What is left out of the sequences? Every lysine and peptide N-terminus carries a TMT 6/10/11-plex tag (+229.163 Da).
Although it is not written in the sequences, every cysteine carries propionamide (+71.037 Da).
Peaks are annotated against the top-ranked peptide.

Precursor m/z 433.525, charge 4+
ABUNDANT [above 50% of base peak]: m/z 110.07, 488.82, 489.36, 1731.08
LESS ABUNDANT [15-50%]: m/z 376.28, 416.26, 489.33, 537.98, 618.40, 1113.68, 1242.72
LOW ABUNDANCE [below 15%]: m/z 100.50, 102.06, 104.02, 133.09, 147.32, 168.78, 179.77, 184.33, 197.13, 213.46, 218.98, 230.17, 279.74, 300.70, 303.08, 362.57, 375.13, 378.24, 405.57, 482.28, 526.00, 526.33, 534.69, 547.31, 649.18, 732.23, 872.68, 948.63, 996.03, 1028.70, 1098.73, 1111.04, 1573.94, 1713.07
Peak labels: 376.28 y1 | 489.36 y2 | 618.40 y3 | 378.24 y4++ | 488.82 b4++ | 1113.68 b5 | 1242.72 b6 | 300.70 y3-H2O++ | 1731.08 prec | 102.06 imm(E) | 110.07 imm(H)
Top candidate: KEFLHELK
Confidence: 0.95
Elemental formula: C73[13C]12H138N15[15N]3O19; Monoisotopic mass: 1730.0699 Da; Matched intensity: 63%; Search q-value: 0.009; Protein match: Glutamate carboxypeptidase 2 (Folh1, O35409); Location: 61-68; Species: Mus musculus; Precursor neutral mass: 1730.071 Da; Residues whose order the peaks leave open: K1-L4

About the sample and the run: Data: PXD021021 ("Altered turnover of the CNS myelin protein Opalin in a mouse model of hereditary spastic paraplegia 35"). Sample origin: Mus musculus. Conditions of this sample: material: brain myelin; mixed conditions: wild type and FA2H knockout at 6, 13 and 17 months. Cleavage enzyme: trypsin. Source instrument: LTQ Orbitrap Velos. Note that fragments of known charge are reported as if singly charged.